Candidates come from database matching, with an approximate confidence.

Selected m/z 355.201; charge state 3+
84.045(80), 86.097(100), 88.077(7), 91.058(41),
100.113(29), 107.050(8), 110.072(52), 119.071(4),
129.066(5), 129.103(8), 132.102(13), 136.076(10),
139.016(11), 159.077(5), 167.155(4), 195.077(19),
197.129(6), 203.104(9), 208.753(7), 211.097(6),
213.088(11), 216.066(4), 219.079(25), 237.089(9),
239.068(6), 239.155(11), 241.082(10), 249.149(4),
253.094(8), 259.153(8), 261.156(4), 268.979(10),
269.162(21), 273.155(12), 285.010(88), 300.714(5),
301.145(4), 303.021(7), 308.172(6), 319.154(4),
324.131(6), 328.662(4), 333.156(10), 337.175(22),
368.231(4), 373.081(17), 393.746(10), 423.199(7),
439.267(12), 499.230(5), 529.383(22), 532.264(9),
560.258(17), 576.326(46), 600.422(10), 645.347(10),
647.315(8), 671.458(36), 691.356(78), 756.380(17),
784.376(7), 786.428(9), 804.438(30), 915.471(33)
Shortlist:
- NYDAALRKI	confident
Share of listed intensity explained: 22%
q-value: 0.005
Species: Homo sapiens
Assignments:
86.097: immonium L/I
132.102: y_1
136.076: immonium Y
300.714: y_5 2+
393.746: y_7 2+
529.383: y_4
600.422: y_5
671.458: y_6
915.471: b_8-NH3

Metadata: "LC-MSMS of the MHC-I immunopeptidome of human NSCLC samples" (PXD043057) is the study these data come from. Sample: Homo sapiens. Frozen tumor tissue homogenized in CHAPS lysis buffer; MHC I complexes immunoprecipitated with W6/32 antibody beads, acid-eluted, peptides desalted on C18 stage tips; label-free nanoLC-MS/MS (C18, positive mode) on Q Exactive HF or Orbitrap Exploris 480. Sample conditions: material: lung tumor tissue; clinical group: non-small cell lung carcinoma; extract: MHC class I immunoprecipitation (W6/32), eluted peptides. No protease digestion was performed before the peptides were measured.